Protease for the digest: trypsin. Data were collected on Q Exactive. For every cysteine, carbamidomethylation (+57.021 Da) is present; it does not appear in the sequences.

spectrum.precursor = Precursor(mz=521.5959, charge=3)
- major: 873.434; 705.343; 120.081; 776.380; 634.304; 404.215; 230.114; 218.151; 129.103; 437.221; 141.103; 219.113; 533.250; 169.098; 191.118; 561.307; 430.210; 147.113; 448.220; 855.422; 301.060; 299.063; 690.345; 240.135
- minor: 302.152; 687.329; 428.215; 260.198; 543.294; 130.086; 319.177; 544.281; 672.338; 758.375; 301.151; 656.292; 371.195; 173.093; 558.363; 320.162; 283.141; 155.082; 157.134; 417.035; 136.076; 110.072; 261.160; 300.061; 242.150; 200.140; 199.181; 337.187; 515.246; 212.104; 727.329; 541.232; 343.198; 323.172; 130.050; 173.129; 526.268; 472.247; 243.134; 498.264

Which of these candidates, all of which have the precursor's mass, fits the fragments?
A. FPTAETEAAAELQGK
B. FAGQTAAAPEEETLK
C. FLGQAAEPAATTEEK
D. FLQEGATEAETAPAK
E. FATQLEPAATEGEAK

Choose E, FATQLEPAATEGEAK. The b and y ions that match come to 1 for A, 3 for B, 2 for C, 3 for D and 13 for E.

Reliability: 99%
Explained peaks: y9 (873.434); y7 (705.343); Imm-F (120.081); y8 (776.380); y6 (634.304); y4 (404.215); TQ internal (230.114); y2 (218.151); y1-H2O (129.103); y9++ (437.221); PA-CO internal (141.103); b2 (219.113); PA internal (169.098); a2 (191.118); b5 (561.307); b4-H2O (430.210); y1 (147.113); b4 (448.220); y9-H2O (855.422); b6 (690.345); PAA internal (240.135); b3-H2O (302.152); y7-H2O (687.329); y9-H2O++ (428.215); b5-H2O (543.294); y1-NH3 (130.086); b5-NH3 (544.281); b6-H2O (672.338); y8-H2O (758.375); ATQ internal (301.151); QLE internal (371.195); AT internal (173.093); b3 (320.162); ATQ-H2O internal (283.141); AT-H2O internal (155.082); QL internal (242.150); y2-H2O (200.140); y5-H2O (515.246); TQ-H2O internal (212.104); TQL internal (343.198); LE internal (243.134)